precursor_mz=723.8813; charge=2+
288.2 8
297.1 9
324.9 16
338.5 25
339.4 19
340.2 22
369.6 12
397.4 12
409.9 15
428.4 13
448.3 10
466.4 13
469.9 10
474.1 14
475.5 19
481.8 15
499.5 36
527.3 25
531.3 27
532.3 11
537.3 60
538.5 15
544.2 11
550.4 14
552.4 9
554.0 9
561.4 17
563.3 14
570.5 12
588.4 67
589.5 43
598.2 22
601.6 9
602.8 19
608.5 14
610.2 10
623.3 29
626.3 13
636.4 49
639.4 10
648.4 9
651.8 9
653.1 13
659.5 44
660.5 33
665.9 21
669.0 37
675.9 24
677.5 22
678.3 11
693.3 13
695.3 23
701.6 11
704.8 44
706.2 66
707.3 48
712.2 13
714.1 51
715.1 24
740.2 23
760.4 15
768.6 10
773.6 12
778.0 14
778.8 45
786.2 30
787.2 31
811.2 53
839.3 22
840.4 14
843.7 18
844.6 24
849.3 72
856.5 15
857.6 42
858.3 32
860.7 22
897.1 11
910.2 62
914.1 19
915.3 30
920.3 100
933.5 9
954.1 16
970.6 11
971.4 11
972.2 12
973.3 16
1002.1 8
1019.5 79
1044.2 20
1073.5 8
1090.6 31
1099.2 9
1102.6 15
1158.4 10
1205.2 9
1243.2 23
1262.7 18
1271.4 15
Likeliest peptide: ALGDAVAAAAVFADGK
Match probability: 0.99
Modifications: none | Explained intensity: 22% | Cleavages seen: 7 of 15 | Protein match: CGI-203 homolog (OSJNBa0060A14.13, Q0IXU1) | Residues: 46-61 | Species: Oryza sativa | Order taken from the database: A1-L2, G3-D4, F12-K16
Assignments: 537.3 = y5, 636.4 = y6, 849.3 = y9, 920.3 = y10, 1019.5 = y11, 1090.6 = y12, 1262.7 = y14, 527.3 = b6, 598.2 = b7, 811.2 = b10, 538.5 = y5 isotope

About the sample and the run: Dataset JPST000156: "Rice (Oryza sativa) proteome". The biological material was derived from Oryza sativa. Enzyme: trypsin. Analysis was carried out on LTQ Orbitrap. Fragment masses are of low resolution, good to about 0.5 m/z.